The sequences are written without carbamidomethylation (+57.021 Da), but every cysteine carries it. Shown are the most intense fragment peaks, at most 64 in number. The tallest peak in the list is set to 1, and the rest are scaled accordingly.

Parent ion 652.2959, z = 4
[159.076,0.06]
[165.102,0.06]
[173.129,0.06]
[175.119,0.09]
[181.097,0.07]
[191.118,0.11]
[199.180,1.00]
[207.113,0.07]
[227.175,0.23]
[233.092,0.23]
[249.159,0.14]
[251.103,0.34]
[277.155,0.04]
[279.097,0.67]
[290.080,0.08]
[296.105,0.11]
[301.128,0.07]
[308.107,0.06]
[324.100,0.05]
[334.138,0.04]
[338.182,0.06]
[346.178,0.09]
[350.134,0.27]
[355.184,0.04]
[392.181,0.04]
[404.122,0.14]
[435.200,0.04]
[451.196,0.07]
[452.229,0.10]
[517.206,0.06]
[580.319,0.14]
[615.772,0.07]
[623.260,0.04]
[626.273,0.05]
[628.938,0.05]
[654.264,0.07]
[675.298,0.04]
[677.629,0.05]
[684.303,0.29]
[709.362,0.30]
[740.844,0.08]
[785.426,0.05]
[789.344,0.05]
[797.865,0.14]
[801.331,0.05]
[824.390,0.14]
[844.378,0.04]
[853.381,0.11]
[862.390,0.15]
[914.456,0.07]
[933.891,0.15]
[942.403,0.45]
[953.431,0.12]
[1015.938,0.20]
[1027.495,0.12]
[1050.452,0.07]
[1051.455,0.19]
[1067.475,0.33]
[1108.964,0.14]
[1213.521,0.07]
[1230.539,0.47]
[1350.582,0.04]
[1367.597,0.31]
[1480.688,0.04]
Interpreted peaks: y1 at 175.119; y2 at 338.182; y3 at 452.229; y4 at 580.319; y5 at 709.362; y5++ at 355.184; y6 at 824.390; y7 at 953.431; y8 at 1067.475; y9 at 1230.539; y9++ at 615.772; y10 at 1367.597; y10++ at 684.303; y11 at 1480.688; y11++ at 740.844; y12++ at 797.865; y13++ at 862.390; y14++ at 942.403; y15++ at 1015.938; y15+++ at 677.629; y16++ at 1051.455; y17++ at 1108.964; b2 at 227.175; y3-NH3 at 435.200; y5-H2O++ at 346.178; y8-NH3 at 1050.452; y9-NH3 at 1213.521; y10-NH3 at 1350.582; y10-H2O++ at 675.298; y13-H2O++ at 853.381; y14-NH3++ at 933.891; a2 at 199.180; internal-IY-CO at 249.159; internal-YD-CO at 251.103; internal-IY at 277.155; internal-YD at 279.097; internal-CE at 290.080; internal-HY at 301.128; internal-FC at 308.107; internal-DAF at 334.138; internal-YDA at 350.134; internal-IYD at 392.181; internal-CEN at 404.122; internal-CENL at 517.206
Plausible peptides:
1) LIYDAFCENLHYNEDEKNYR | 99%
Calculated monoisotopic mass: 2605.1544 Da; Precursor mass error: +0.1 ppm; Explained intensity: 84%; Source protein: Complement component C8 alpha chain (c8a, A0A1S3LZ65); Protein positions: 220-239

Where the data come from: The specimen is from Salmo salar. Conditions of this sample: material: blood plasma. Proteins were cut into peptides with trypsin. Instrument of acquisition: Q Exactive.